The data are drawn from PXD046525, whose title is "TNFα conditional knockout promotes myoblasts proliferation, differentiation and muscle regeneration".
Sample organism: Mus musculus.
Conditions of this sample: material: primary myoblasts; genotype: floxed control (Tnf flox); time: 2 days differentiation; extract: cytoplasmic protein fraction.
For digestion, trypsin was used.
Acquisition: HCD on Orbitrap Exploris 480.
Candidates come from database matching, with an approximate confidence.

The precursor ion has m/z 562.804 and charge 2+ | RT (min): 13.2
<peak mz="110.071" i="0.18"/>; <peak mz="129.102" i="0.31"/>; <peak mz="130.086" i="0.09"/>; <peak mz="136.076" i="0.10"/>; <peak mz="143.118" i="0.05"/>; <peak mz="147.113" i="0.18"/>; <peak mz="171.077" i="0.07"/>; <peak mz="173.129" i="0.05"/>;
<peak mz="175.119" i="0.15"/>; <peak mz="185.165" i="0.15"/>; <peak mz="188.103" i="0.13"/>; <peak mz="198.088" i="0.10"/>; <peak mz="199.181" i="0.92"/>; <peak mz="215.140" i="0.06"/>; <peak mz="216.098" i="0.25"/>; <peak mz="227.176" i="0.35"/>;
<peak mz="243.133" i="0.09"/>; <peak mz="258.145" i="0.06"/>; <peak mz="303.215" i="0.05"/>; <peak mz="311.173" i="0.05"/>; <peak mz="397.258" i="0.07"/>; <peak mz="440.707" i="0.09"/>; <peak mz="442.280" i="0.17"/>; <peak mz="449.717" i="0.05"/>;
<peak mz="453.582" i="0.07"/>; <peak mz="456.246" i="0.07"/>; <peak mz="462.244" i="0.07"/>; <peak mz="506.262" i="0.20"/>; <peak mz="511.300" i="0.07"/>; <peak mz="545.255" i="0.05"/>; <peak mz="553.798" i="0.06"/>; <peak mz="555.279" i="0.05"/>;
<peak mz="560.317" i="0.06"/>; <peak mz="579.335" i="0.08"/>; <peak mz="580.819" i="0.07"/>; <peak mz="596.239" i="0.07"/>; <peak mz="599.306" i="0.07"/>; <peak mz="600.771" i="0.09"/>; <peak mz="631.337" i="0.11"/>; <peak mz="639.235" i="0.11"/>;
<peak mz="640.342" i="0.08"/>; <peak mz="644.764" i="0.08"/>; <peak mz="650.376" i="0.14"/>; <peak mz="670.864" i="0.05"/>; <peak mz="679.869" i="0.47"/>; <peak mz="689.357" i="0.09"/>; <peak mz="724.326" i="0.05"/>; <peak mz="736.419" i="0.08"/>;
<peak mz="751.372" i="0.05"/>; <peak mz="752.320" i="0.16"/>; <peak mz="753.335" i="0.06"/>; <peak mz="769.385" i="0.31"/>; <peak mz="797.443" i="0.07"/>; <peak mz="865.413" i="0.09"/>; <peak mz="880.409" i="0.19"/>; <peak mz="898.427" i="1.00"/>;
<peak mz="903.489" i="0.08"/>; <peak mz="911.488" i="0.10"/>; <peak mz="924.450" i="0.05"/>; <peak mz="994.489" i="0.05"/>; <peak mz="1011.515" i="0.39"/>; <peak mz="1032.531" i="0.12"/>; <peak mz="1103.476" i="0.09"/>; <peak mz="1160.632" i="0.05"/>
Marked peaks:
147.113  y1 +K
397.258  y3 +HI
511.300  y4 +N
640.342  y5 +E
769.385  y6 +E
898.427  y7 +E
449.717  y7^2
1011.515  y8 +L
506.262  y8^2
227.176  b2 +IL
865.413  b7
129.102  y1-18
130.086  y1-17
751.372  y6-18
994.489  y8-17
199.181  a2
553.798  precursor-18^2
215.140  int LE-28
243.133  int LE
110.071  immonium H
Suggested sequence: ILEEENHIK (confident)
Modifications: none
Protein: Exportin-5 (Xpo5, Q924C1)
Position in protein: 105-113
Taxon: Mus musculus
Precursor neutral mass: 1123.593 Da
Order taken from the database: none
Likely also present: NTLPTKETIEQEKR/3 at m/z 562.97, with y1 175.119, b2 216.098, y2 303.215, y4 560.317, y5 689.357, y7 903.489, y8 1032.531, y9 1160.632